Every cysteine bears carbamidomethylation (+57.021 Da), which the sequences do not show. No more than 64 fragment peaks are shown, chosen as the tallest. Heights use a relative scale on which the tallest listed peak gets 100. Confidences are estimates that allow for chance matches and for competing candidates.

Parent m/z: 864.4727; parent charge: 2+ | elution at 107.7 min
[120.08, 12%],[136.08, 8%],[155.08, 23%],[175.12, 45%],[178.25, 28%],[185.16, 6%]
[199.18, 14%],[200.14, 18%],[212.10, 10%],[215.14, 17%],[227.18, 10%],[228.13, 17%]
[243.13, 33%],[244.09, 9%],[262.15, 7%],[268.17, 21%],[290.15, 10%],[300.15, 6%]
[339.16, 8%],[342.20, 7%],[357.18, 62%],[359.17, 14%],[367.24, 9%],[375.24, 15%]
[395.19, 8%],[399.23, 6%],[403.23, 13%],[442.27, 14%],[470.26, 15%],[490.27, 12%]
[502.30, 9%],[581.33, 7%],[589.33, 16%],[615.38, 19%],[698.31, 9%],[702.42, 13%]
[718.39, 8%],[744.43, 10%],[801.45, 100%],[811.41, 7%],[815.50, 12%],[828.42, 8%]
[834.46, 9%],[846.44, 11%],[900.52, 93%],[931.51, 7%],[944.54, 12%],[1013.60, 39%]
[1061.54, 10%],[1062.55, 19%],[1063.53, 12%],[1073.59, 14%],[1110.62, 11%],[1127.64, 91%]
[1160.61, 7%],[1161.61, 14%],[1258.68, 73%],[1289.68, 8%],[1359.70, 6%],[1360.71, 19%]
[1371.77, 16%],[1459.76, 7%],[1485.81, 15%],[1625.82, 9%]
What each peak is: 175.12 y1; 200.14 internal NL-CO; 215.14 a2; 228.13 internal NL; 243.13 b2; 244.09 internal EN; 290.15 y2; 300.15 internal GEL; 339.16 b3-H2O; 342.20 internal ELV; 357.18 b3; 359.17 internal NLM; 399.23 internal LVGE; 403.23 y3; 442.27 a4; 470.26 b4; 502.30 y4; 615.38 y5; 698.31 b6-NH3; 744.43 y6; 801.45 y7; 828.42 b7; 900.52 y8; 1013.60 y9; 1110.62 y10-NH3; 1127.64 y10; 1258.68 y11; 1371.77 y12; 1485.81 y13
Interpretation: LENLMNLVGELVIDR
Estimated confidence: 99%
Alternatives: none close
Calculated monoisotopic mass: 1726.9288 Da | Error: +1.2 ppm | Bond coverage: 13 of 14 | Neutral mass: 1726.931 Da

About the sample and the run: The sample is from Moorella thermoacetica ATCC 39073. Sample conditions: strain: ATCC 39073. Proteins were proteolysed with trypsin. The measurements used Orbitrap Fusion Lumos as the mass spectrometer and HCD for fragmentation.